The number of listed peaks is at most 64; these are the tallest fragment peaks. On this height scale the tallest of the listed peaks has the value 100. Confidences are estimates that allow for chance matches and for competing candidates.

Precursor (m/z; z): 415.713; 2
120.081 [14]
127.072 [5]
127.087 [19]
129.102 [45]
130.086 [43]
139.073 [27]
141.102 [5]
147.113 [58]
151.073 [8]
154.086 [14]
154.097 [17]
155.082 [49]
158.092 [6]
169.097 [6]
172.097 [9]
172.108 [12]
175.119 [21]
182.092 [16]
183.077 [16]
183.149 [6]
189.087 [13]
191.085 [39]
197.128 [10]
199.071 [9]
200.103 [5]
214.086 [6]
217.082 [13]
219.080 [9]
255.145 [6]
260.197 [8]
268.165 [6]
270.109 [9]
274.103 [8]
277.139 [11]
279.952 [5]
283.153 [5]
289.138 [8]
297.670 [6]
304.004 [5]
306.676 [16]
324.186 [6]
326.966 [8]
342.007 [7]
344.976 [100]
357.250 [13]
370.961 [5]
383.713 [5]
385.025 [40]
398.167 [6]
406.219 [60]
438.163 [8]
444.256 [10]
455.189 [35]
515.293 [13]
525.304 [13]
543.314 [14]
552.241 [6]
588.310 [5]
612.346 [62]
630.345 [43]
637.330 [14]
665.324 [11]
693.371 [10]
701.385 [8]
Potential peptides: {"M(+15.99)APATAPR": 0.99}
Theoretical neutral mass: 829.4116 Da
Matched intensity: 22%
Backbone bonds with an ion: 4 of 7
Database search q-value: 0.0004
Protein: Histone H1.8 (H1-8, Q8IZA3)
Residues: 140-147
Order not shown by the fragments: M1-A2, T5-P7
Peak assignments:
155.082 b2-CH4SO+
158.092 y1-NH3+
175.119 y1+
191.085 a2+
219.080 b2+
255.145 y2-NH3+
297.670 y6-H2O++
306.676 y6++
383.713 precursor-CH4SO++
444.256 y4+
515.293 y5+
612.346 y6+

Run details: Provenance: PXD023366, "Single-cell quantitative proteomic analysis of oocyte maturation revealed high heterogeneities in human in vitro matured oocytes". The sample was prepared from Homo sapiens. Recorded for this sample: material: oocyte (single cell); time: germinal vesicle stage; treatment: none (immature). Proteolysis: trypsin. Run on Q Exactive HF, fragmented with HCD.